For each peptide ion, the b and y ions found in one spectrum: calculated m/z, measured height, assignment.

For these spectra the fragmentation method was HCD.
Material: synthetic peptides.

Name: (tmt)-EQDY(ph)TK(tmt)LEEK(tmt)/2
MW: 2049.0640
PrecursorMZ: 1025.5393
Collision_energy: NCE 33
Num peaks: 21
359.213 50 b1+
376.276 85 y1+
487.271 28 b2+
505.318 55 y2+
602.298 100 b3+
634.361 34 y3+
708.862 9 b7++
724.894 56 y7++
747.445 29 y4+
773.384 16 b8++
782.407 9 y8++
837.905 73 b9++
845.328 11 b4+
846.437 6 y9++
1104.703 13 y5+
1205.751 9 y6+
1303.634 11 b6+
1416.718 12 b7+
1448.780 36 y7+
1545.760 20 b8+
1674.803 27 b9+

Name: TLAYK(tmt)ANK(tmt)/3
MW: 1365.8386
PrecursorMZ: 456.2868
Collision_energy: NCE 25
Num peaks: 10
215.139 25 b2+
286.176 9 b3+
376.276 11 y1+
403.752 2 b5++
459.810 27 y4++
490.319 13 y2+
541.342 35 y5++
561.356 20 y3+
576.861 100 y6++
633.403 1 y7++

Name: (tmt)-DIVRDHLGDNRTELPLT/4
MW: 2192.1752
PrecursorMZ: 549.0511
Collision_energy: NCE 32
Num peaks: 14
120.066 30 y1+
330.202 3 y3+
345.197 1 b1+
414.742 5 b5++
415.243 2 y7++
483.272 2 b6++
507.609 1 b11+++
541.292 1 b12+++
584.306 63 b13+++
617.002 2 y16+++
622.001 100 b14+++
625.838 18 b9++
654.352 25 b15+++
692.046 43 b16+++

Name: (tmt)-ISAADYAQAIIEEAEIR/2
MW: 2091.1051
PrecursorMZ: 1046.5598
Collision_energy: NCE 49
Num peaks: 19
175.119 53 y1+
288.203 40 y2+
343.254 44 b1+
417.246 2 y3+
430.286 39 b2+
488.283 12 y4+
501.323 20 b3+
572.361 12 b4+
617.325 7 y5+
687.387 100 b5+
746.368 2 y6+
850.451 30 b6+
859.452 2 y7+
921.488 17 b7+
972.536 1 y8+
1043.573 2 y9+
1049.547 8 b8+
1120.584 4 b9+
1405.732 3 y12+

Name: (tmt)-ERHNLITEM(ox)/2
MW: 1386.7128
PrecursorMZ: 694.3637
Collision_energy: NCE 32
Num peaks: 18
166.053 23 y1+
295.096 4 y2+
359.213 6 b1+
383.712 12 b4++
396.144 10 y3+
440.254 39 b5++
496.796 66 b6++
515.314 7 b2+
547.319 35 b7++
611.841 100 b8++
652.373 6 b3+
766.416 6 b4+
873.413 3 y7+
879.500 11 b5+
992.584 23 b6+
1029.515 5 y8+
1093.632 4 b7+
1222.674 10 b8+

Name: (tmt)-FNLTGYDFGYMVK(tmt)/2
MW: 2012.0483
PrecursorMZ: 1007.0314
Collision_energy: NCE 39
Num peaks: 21
376.276 100 y1+
377.239 42 b1+
475.344 36 y2+
491.282 67 b2+
604.366 40 b3+
606.385 30 y3+
705.413 28 b4+
762.435 20 b5+
769.448 10 y4+
826.469 20 y5+
925.498 18 b6+
973.538 38 y6+
1040.525 41 b7+
1088.565 11 y7+
1187.593 6 b8+
1244.615 14 b9+
1251.628 5 y8+
1308.650 12 y9+
1407.678 8 b10+
1409.697 7 y10+
1538.719 5 b11+

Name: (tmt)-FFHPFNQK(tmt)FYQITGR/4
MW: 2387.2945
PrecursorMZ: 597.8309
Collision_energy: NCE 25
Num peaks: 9
331.187 7 b3++
453.247 7 b5++
502.287 7 b8+++
524.307 7 b2+
576.653 100 y12+++
661.366 50 b3+
742.415 36 y10++
815.949 7 y11++
864.475 14 y12++

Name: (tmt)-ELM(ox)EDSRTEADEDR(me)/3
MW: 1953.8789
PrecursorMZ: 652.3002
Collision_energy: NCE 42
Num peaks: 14
189.135 70 y1+
304.162 30 y2+
359.213 31 b1+
433.204 31 y3+
472.297 19 b2+
503.233 6 y8++
546.749 100 y9++
548.231 8 y4+
604.263 4 y10++
619.268 17 y5+
668.784 3 y11++
748.311 11 y6+
849.358 19 y7+
863.402 4 b5+

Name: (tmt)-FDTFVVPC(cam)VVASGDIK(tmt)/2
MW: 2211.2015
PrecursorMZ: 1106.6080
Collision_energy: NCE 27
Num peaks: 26
376.276 13 y1+
377.239 6 b1+
489.360 37 y2+
492.266 24 b2+
593.313 8 b3+
604.387 2 y3+
637.852 2 y10++
661.408 5 y4+
740.382 16 b4+
748.440 8 y5+
819.477 11 y6+
839.450 41 b5+
918.546 7 y7+
938.518 100 b6+
1017.614 2 y8+
1177.645 1 y9+
1195.602 1 b8+
1274.698 53 y10+
1294.670 2 b9+
1373.766 11 y11+
1393.739 1 b10+
1464.776 1 b11+
1472.834 3 y12+
1619.903 1 y13+
1720.951 1 y14+
1723.856 3 b14+

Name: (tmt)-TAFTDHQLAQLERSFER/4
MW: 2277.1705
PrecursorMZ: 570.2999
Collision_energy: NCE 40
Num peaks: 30
175.119 47 y1+
226.119 2 y3++
304.162 4 y2+
331.218 13 b1+
347.685 11 y5++
402.255 35 b2+
412.206 1 y6++
451.230 11 y3+
451.732 18 b6++
468.749 2 y7++
505.267 5 y12+++
515.761 23 b7++
532.778 3 y8++
538.262 16 y4+
549.323 30 b3+
568.296 30 y9++
572.303 5 b8++
607.822 6 b9++
624.838 58 y10++
650.371 12 b4+
671.851 5 b10++
688.868 47 y11++
694.363 5 y5+
757.397 16 y12++
765.398 100 b5+
814.911 4 y13++
865.434 2 y14++
902.457 8 b6+
938.969 2 y15++
1030.516 4 b7+